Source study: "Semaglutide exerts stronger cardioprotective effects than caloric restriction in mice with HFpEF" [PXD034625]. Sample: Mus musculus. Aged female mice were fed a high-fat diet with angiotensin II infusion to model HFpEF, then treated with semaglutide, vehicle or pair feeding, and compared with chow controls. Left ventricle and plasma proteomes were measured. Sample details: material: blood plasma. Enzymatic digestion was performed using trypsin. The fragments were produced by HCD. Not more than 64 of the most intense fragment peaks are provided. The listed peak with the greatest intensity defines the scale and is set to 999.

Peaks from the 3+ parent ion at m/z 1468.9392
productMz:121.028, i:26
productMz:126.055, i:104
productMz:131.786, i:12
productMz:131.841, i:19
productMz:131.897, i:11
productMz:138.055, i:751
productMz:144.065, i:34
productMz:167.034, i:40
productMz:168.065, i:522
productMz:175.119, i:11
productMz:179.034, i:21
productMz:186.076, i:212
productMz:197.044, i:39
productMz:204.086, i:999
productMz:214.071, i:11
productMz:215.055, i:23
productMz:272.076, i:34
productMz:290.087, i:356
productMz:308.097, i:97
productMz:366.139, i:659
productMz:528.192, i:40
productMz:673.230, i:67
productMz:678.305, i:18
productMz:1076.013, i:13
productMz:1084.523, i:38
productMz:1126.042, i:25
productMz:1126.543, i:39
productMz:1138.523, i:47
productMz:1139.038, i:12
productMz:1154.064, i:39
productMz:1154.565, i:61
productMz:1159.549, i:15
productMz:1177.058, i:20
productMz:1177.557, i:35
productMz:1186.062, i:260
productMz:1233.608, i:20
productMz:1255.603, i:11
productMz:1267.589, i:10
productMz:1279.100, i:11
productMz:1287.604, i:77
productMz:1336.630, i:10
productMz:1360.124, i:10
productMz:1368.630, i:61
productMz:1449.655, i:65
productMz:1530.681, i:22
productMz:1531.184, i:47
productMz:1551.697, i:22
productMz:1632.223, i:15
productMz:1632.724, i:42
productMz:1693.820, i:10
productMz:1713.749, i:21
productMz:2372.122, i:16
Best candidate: no peptide assigned
Precursor neutral mass: 4403.796 Da